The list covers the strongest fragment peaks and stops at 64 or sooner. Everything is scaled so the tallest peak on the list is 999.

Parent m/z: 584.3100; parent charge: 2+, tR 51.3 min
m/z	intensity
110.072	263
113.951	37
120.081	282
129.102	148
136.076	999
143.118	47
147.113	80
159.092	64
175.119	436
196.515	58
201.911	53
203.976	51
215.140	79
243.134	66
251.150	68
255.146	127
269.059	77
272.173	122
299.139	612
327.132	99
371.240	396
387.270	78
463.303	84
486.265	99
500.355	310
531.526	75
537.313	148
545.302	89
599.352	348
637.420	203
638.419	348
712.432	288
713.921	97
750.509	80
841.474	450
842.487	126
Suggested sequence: YYEILDVPR
How sure: strong
Molecular formula: C55H82N12O16 | Theoretical neutral mass: 1166.5972 Da | Mass error: +7.1 ppm | From protein: DnaJ homolog subfamily B member 2 (DNAJB2, P25686) | Position in protein: 4-12 | Residues whose order the peaks leave open: none
Annotation:
175.119 y(1) +R
272.173 y(2) +P
371.240 y(3) +V
486.265 y(4) +D
599.352 y(5) +L
712.432 y(6) +I
841.474 y(7) +E
327.132 b(2) +YY
255.146 y(2)-NH3
299.139 a(2)
215.140 internal-EI-CO
243.134 internal-EI
136.076 immonium Y

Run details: The specimen is from Homo sapiens. Fragmentation | HCD.